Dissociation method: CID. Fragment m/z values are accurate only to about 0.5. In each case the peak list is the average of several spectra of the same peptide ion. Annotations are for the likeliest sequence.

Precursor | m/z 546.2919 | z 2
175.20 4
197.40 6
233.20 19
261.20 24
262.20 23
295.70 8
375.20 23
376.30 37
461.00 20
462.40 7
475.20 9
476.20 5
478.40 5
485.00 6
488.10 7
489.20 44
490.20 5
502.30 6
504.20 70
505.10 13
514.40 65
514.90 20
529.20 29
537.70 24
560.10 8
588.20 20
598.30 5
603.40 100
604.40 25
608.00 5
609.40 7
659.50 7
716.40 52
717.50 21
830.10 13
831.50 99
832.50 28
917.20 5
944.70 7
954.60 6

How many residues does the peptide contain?
9 residues long.

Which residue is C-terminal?
R = arginine.

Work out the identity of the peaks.
175.20  y_1
233.20  a_2
261.20  b_2
375.20  y_3
376.30  b_3
489.20  b_4
490.20  b_4 13C
504.20  y_4
505.10  y_4 13C
588.20  b_5
603.40  y_5
604.40  y_5 13C
716.40  y_6
831.50  y_7
832.50  y_7 13C
944.70  y_8

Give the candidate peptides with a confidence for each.
M(ox)LDIVELSR
Reliability: confident
Runners-up: none found

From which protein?
Cytochrome bd-I ubiquinol oxidase subunit 1 (cydA, P0ABJ9), residues 1 to 9.

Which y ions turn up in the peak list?
y1, y3, y4, y5, y6, y7 and y8.